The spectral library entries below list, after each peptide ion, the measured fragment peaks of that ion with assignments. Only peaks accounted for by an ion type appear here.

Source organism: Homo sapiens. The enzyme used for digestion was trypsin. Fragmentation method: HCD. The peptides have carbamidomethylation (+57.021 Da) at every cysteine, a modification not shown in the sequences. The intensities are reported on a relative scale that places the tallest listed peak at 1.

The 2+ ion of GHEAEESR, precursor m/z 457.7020
BEGIN PEAKS
- 84.045;0.04 (imm. E-H2O)
- 102.055;0.07 (imm. E)
- 110.072;0.19 (imm. H)
- 112.088;0.09 (imm. R-NH3)
- 158.092;0.07 (y1-NH3)
- 167.093;0.39 (a2)
- 175.119;0.22 (y1)
- 195.089;1.00 (b2)
- 245.124;0.03 (y2-NH3)
- 262.152;0.31 (y2)
- 267.109;0.04 (int(HE))
- 306.119;0.08 (b3-H2O)
- 324.131;0.19 (b3)
- 391.196;0.09 (y3)
- 429.192;0.16 (y7++)
- 448.700;0.11 (prec-H2O++)
- 520.235;0.07 (y4)
- 591.276;0.34 (y5)
- 702.309;0.09 (y6-H2O)
- 720.318;0.41 (y6)
END PEAKS
P(correct): 99%

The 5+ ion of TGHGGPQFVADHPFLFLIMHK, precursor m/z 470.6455
BEGIN PEAKS
- 195.089;0.18 (int(GH))
- 217.134;0.19 (int(PF-CO))
- 219.150;0.65 (int(FV-CO))
- 241.112;0.10 (int(MH-CO))
- 245.113;0.15 (b6-H2O++)
- 245.129;0.14 (int(PF))
- 247.146;0.12 (int(FV))
- 252.110;0.11 (int(GHG))
- 253.093;0.18 (int(DH))
- 254.121;0.12 (b6++)
- 266.162;0.40 (y2-H2O)
- 269.107;0.63 (int(MH))
- 278.126;0.10 (b3-H2O)
- 284.172;0.69 (y2)
- 296.136;0.27 (b3)
- 309.637;0.22 (b7-NH3++)
- 318.148;0.14 (b7++)
- 324.131;0.48 (int(ADH))
- 353.158;0.11 (b4)
- 358.215;0.17 (int(PFL))
- 382.189;0.39 (int(HPF))
- 392.167;0.25 (b5-H2O)
- 410.179;1.00 (b5)
- 415.213;0.78 (y3)
- 423.202;0.15 (int(VADH))
- 505.283;0.12 (int(PFLF))
- 507.233;0.14 (b6)
- 528.297;0.77 (y4)
- 573.334;0.12 (y9++)
- 635.290;0.51 (b7)
- 641.382;0.50 (y5)
- 716.328;0.21 (b14-NH3++)
- 724.840;0.17 (b14++)
- 734.893;0.35 (y12++)
- 765.337;0.10 (b8-NH3)
- 772.866;0.14 (b15-NH3++)
- 781.390;0.21 (b15++)
- 784.424;0.15 (y13++)
- 788.450;0.32 (y6)
- 901.531;0.16 (y7)
- 1145.658;0.54 (y9)
END PEAKS
P(correct): 99%